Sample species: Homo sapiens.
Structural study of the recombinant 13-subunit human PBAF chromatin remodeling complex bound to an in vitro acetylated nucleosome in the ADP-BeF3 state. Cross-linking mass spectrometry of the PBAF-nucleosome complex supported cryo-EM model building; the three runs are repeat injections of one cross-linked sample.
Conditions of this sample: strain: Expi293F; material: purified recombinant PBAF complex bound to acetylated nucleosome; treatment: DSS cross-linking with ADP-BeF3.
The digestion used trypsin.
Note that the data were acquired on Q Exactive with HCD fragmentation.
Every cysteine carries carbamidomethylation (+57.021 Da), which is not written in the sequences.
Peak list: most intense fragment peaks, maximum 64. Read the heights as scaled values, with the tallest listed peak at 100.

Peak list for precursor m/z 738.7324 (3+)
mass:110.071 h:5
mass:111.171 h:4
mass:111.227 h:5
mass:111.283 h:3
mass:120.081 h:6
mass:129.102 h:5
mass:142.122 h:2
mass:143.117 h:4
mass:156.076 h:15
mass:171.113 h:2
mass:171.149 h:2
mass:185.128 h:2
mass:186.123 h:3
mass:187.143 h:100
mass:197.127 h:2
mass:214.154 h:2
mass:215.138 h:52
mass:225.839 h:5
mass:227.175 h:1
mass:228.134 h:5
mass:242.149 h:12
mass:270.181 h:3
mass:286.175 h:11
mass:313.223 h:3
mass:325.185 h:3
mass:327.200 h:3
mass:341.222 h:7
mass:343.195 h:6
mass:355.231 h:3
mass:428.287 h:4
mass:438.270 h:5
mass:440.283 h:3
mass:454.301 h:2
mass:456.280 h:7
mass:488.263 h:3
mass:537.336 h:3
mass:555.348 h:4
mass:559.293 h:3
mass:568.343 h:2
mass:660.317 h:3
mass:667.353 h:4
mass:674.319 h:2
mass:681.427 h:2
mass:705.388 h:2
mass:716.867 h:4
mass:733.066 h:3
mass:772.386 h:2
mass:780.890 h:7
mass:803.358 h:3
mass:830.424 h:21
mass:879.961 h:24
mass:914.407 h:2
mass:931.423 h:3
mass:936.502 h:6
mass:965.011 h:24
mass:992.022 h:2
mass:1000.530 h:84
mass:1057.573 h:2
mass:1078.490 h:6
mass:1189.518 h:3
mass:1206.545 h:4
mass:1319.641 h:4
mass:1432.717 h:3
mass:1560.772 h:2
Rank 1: TLAGLVVQLLQFQEDAFGKH
Reliability: 99%
Other contenders: none found
Modifications: none
Theoretical neutral mass: 2213.1845 Da
Explained intensity: 90%
Bonds covered: 16 of 19
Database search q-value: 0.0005
Interpreted peaks: y1 = 156.076, y4 = 488.263, y5 = 559.293, y6 = 674.319, y7 = 803.358, y8 = 931.423, y9 = 1078.490, y10 = 1206.545, y11 = 1319.641, y11^2+ = 660.317, y12 = 1432.717, y12^2+ = 716.867, y13 = 1560.772, y13^2+ = 780.890, y14^2+ = 830.424, y15^2+ = 879.961, y16^2+ = 936.502, y17^2+ = 965.011, y18^2+ = 1000.530, y18^3+ = 667.353, b2 = 215.138, b3 = 286.175, b4 = 343.195, b5 = 456.280, b6 = 555.348, y10-NH3 = 1189.518, y18-NH3^2+ = 992.022, b2-H2O = 197.127, b4-H2O = 325.185, b5-H2O = 438.270, b6-H2O = 537.336, a2 = 187.143, a5 = 428.287, internal-GL-CO = 143.117, internal-GL = 171.113, internal-LA = 185.128, internal-GK = 186.123, internal-QL-CO = 214.154, internal-LL = 227.175, internal-VQ = 228.134, internal-QL = 242.149, internal-GLV = 270.181, internal-VVQ = 327.200, internal-QLL = 355.231, internal-LVVQ = 440.283, internal-VQLL = 454.301, imm. H = 110.071, imm. F = 120.081